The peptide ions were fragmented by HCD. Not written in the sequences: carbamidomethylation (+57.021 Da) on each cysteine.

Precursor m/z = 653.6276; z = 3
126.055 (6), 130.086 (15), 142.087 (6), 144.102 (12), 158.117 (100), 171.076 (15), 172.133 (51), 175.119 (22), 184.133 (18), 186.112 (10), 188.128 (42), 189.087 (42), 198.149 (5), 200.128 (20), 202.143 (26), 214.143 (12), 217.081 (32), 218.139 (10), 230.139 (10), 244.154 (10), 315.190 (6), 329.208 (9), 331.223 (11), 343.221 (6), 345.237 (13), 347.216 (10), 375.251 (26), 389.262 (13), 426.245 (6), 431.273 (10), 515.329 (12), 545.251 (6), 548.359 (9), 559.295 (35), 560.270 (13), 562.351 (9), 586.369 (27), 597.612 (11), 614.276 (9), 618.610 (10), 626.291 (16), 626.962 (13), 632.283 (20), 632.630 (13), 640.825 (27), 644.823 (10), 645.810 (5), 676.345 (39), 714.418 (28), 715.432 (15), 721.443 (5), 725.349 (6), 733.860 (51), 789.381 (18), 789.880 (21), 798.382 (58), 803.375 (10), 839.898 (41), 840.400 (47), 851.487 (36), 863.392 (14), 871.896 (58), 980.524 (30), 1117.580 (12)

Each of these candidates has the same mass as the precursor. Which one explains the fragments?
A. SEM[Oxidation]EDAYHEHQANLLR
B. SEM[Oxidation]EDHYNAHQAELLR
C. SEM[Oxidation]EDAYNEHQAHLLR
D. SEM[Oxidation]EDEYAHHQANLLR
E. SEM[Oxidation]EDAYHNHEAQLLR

It is A, SEM[Oxidation]EDAYHEHQANLLR. The b and y ion matches total 15 for A, 6 for B, 9 for C, 11 for D and 10 for E.

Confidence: near certain, 99%
Peak labels:
175.119 y1
189.087 a2
217.081 b2
426.245 y7 2+
515.329 y4
559.295 y9 2+
586.369 y5
640.825 y10 2+
676.345 y11 2+
714.418 y6
725.349 y12-NH3 2+
733.860 y12 2+
789.381 y13-H2O 2+
789.880 y13-H2O 2+ M+1
798.382 y13 2+
839.898 y14-CH4SO 2+
840.400 y14-CH4SO 2+ M+1
851.487 y7
863.392 y14-NH3 2+
871.896 y14 2+
980.524 y8
1117.580 y9